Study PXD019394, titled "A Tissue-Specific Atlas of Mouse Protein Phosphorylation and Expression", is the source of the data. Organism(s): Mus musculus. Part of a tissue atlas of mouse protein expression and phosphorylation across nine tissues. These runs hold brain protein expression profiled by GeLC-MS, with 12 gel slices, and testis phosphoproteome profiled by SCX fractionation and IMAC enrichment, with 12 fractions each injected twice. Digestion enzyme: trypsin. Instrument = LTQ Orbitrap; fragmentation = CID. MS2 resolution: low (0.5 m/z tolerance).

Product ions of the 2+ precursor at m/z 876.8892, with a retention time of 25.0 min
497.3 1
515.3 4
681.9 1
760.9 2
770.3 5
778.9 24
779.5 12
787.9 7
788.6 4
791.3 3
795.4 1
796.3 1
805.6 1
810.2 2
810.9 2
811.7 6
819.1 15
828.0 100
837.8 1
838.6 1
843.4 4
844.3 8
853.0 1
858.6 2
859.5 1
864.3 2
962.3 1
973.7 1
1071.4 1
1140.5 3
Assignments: 515.3 -> y(5); 791.3 -> b(8); 864.3 -> y(8)-H3PO4; 1140.5 -> b(11)-H3PO4; 828.0 -> parent-H3PO4^2+
Matches:
  SASSSSRKS[Phospho]LS[Phospho]PGVSR, 0.65
  S[Phospho]ASSSSRKSLS[Phospho]PGVSR, 0.05
  another sequence or form, 0.30
Too few site-determining ions to place the modification firmly.
Precursor neutral mass: 1751.764 Da